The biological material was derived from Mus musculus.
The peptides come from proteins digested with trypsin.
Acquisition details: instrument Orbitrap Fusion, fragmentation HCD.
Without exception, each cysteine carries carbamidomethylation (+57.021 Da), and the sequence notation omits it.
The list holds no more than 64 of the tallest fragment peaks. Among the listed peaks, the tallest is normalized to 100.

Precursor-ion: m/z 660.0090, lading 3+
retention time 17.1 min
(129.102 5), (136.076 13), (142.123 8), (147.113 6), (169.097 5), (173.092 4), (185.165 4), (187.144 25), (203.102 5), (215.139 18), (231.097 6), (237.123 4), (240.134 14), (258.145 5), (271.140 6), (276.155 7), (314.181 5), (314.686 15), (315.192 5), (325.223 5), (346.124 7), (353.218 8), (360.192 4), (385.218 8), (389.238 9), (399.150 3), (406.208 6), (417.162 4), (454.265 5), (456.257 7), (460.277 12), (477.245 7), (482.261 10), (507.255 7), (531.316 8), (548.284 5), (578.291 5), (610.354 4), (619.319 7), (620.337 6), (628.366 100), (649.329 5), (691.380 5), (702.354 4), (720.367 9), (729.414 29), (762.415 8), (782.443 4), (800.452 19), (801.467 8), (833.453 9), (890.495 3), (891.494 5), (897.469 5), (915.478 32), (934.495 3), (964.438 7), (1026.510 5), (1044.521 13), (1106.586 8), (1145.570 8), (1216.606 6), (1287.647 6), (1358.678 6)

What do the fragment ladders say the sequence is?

The uncharged mass of the precursor at m/z 660.0090 (3+) is 1977.005 Da.

y ladder, starting at 19.018 for water plus a proton, read from the C-terminus:
y1 147.113: +128.095 = K
y2 276.155: +129.042 = E
y3 389.238: +113.083 = L/I
y4 460.277: +71.039 = A
y5 531.316: +71.039 = A
y6 628.366: +97.050 = P
y7 729.414: +101.048 = T
y8 800.452: +71.038 = A
y9 915.478: +115.026 = D
y10 1044.521: +129.043 = E
y11 1145.570: +101.049 = T
y12 1216.606: +71.036 = A
y13 1287.647: +71.041 = A
y14 1358.678: +71.031 = A
The last y ion falls 619.33 short of MH+, which corresponds to residues left unassigned

From the N-terminus, the b series, with one proton (1.007) as its origin:
b2 215.139: +214.132 = maybe L/I + T; order not shown
b? 620.337: +405.198 = residues left unassigned
b? 691.380: +71.043 = A
b? 762.415: +71.035 = A
b? 833.453: +71.038 = A
b? 934.495: +101.042 = T

Together the steps give (214.132 Da)(405.198 Da)AAATEDATPAALEK, with each open stretch written as its mass. Mass does not tell L from I, so L stands for either.

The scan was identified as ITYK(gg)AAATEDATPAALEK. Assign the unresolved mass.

214.132: IT, 214.132 by calculation
405.198: YK(gg), 405.201 by calculation
Its calculated mass is 1977.005 Da, and the precursor gives 1977.005.

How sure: very high, 99%
Peak identities:
147.113	y1+
276.155	y2+
389.238	y3+
460.277	y4+
531.316	y5+
628.366	y6+
314.686	y6++
729.414	y7+
800.452	y8+
915.478	y9+
1044.521	y10+
1145.570	y11+
1216.606	y12+
1287.647	y13+
1358.678	y14+
215.139	b2+
620.337	b4+
691.380	b5+
762.415	b6+
833.453	b7+
934.495	b8+
129.102	y1-H2O+
258.145	y2-H2O+
610.354	y6-H2O+
782.443	y8-H2O+
897.469	y9-H2O+
1026.510	y10-H2O+
360.192	b3-H2O+
187.144	a2+
169.097	internal PA
173.092	internal AT
203.102	internal TE-CO
231.097	internal TE
240.134	internal PAA
314.181	internal K(gg)A
346.124	internal TED
353.218	internal PAAL
385.218	internal K(gg)AA
406.208	internal YK(gg)
417.162	internal ATED
456.257	internal K(gg)AAA
477.245	internal YK(gg)A
482.261	internal PAALE
507.255	internal TYK(gg)
548.284	internal YK(gg)AA
578.291	internal TYK(gg)A
136.076	immonium Y